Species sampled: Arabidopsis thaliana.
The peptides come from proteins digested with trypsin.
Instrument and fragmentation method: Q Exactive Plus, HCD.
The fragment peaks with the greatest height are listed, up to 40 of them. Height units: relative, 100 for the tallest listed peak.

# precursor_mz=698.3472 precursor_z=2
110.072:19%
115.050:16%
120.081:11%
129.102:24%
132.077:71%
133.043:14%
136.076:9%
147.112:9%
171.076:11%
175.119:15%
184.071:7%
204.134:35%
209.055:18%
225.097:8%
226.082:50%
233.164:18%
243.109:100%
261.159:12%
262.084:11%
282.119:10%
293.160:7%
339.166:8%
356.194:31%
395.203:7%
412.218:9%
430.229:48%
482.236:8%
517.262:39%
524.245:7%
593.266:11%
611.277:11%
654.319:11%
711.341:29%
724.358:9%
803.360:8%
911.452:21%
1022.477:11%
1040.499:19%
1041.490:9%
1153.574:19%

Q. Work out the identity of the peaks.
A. [(147.112, "y1+ +K"), (204.134, "y2+ +G"), (430.229, "y4+ +PE"), (517.262, "y5+ +S"), (654.319, "y6+ +H"), (711.341, "y7+ +G"), (911.452, "y9+ +SI"), (1040.499, "y10+ +E"), (1153.574, "y11+ +L"), (243.109, "b2+ +NQ"), (356.194, "b3+ +L"), (129.102, "y1-H2O+"), (412.218, "y4-H2O+"), (225.097, "b2-H2O+"), (226.082, "b2-NH3+"), (339.166, "b3-NH3+"), (724.358, "b7-H2O+"), (282.119, "GHS internal"), (395.203, "SIGH internal"), (110.072, "immonium H")]

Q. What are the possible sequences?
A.
* NQLESIGHSPEGK | near certain, 99%

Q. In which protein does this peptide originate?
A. Prolamin-like domain-containing protein (AN1_LOCUS24443, A0A654G7U9), residues 203 to 215 (shared; other genes: 5).

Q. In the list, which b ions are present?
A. b2 and b3.

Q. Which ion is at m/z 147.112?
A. That peak, m/z 147.112, is y1+: the last residue (K), charge 1+.

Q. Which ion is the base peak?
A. The annotation at m/z 243.109 is b2+, which stands for the first 2 residues (NQ), charge 1+.